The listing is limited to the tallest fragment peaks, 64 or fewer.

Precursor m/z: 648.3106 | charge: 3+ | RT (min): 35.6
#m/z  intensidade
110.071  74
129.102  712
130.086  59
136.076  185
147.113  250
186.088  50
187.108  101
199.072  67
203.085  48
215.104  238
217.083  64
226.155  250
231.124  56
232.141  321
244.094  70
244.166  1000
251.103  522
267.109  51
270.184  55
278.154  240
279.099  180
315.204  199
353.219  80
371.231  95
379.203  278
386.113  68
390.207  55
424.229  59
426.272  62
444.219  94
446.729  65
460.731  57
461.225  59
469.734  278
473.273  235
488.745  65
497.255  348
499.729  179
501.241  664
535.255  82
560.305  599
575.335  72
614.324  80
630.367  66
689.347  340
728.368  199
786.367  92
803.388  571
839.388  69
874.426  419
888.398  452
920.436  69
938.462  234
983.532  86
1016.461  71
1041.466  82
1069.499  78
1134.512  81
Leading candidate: VDLKHESEMANESGTAPK, 99%
Modified residues: none; Theoretical neutral mass: 1941.9102 Da; Mass error: -0.1 ppm; Matched intensity: 57%; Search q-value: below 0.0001; Precursor neutral mass: 1941.910 Da
Labelled peaks: 110.071: Imm-H, 129.102: y1-H2O, 130.086: y1-NH3, 147.113: y1, 186.088: internal AN, 187.108: a2, 199.072: internal ES-H2O, 203.085: internal MA, 215.104: b2, 217.083: internal ES, 226.155: y2-H2O, 244.094: internal NE, 244.166: y2, 267.109: internal HE, 315.204: y3, 460.731: b8-H2O^2+, 461.225: b8-NH3^2+, 469.734: b8^2+, 473.273: y5, 535.255: b9^2+, 560.305: y6, 575.335: b5-H2O, 689.347: y7, 786.367: y8-NH3, 803.388: y8, 874.426: y9, 938.462: b8, 1069.499: b9, 1134.512: y11

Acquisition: The sample was obtained from Solanum lycopersicum. The sample: strain: Micro-Tom; material: stamens from 10 mm floral buds. For digestion, trypsin was used. Which instrument? Q Exactive.